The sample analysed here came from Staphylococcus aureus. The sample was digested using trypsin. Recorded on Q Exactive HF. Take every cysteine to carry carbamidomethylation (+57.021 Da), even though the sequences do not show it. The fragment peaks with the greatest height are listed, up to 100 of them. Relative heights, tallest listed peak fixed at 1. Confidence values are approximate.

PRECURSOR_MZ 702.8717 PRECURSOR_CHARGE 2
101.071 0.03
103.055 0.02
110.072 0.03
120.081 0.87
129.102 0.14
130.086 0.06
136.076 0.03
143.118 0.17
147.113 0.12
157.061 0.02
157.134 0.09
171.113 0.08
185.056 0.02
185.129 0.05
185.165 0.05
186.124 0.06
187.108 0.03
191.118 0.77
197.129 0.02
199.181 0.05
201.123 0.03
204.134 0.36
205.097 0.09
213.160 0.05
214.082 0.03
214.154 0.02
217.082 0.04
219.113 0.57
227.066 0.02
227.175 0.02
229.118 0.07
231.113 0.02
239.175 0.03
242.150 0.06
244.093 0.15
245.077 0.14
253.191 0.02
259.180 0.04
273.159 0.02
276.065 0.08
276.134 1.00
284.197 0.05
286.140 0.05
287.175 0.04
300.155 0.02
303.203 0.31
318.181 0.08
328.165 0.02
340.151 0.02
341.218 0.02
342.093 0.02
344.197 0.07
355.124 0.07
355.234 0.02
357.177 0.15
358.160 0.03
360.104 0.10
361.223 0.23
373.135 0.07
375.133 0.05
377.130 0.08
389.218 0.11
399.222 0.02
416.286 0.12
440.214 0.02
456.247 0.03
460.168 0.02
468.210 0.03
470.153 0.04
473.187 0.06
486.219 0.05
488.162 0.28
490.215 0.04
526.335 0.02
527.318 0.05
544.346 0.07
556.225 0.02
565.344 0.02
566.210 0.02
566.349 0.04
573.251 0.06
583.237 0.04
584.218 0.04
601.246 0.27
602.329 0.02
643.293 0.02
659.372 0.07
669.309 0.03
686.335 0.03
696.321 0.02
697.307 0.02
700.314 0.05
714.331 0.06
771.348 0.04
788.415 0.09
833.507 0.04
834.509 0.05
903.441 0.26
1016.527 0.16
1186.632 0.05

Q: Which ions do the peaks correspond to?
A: [(147.11, "y1 +K"), (204.13, "y2 +G"), (303.20, "y3 +V"), (416.29, "y4 +I"), (544.35, "y5 +Q"), (659.37, "y6 +D"), (788.42, "y7 +E"), (903.44, "y8 +D"), (1016.53, "y9 +I"), (1186.63, "y11 +GL"), (219.11, "b2 +AF"), (276.13, "b3 +G"), (389.22, "b4 +L"), (129.10, "y1-H2O"), (130.09, "y1-NH3"), (186.12, "y2-H2O"), (187.11, "y2-NH3"), (527.32, "y5-NH3"), (191.12, "a2"), (361.22, "a4"), (143.12, "int(GL-CO)"), (171.11, "int(GL)"), (185.17, "int(IV-CO)"), (199.18, "int(LI-CO)"), (201.12, "int(ID-CO)"), (205.10, "int(FG)"), (213.16, "int(IV)"), (214.15, "int(QI-CO)"), (217.08, "int(DE-CO)"), (227.07, "int(DE-H2O)"), (227.18, "int(LI)"), (229.12, "int(ID)"), (242.15, "int(QI)"), (244.09, "int(DQ)"), (245.08, "int(DE)"), (284.20, "int(GLI)"), (318.18, "int(FGL)"), (340.15, "int(IDE-H2O)"), (341.22, "int(QIV)"), (342.09, "int(DED-H2O)"), (355.12, "int(EDQ-H2O)"), (357.18, "int(DQI)"), (358.16, "int(IDE)"), (360.10, "int(DED)"), (373.14, "int(EDQ)"), (399.22, "int(GLID)"), (456.25, "int(DQIV)"), (473.19, "int(IDED)"), (486.22, "int(EDQI)"), (488.16, "int(DEDQ)"), (101.07, "Q immonium"), (120.08, "F immonium")]

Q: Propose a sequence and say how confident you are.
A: AFGLIDEDQIVGK [almost certain]

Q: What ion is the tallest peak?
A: m/z 276.134: b3, the first 3 residues (AFG), charge 1+.

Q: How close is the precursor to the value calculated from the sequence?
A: Theoretical m/z 702.8721; mass error -0.6 ppm.

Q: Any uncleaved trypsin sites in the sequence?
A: Zero.

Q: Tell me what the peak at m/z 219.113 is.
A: That's b2 at m/z 219.113, in other words the first 2 residues (AF), charge 1+.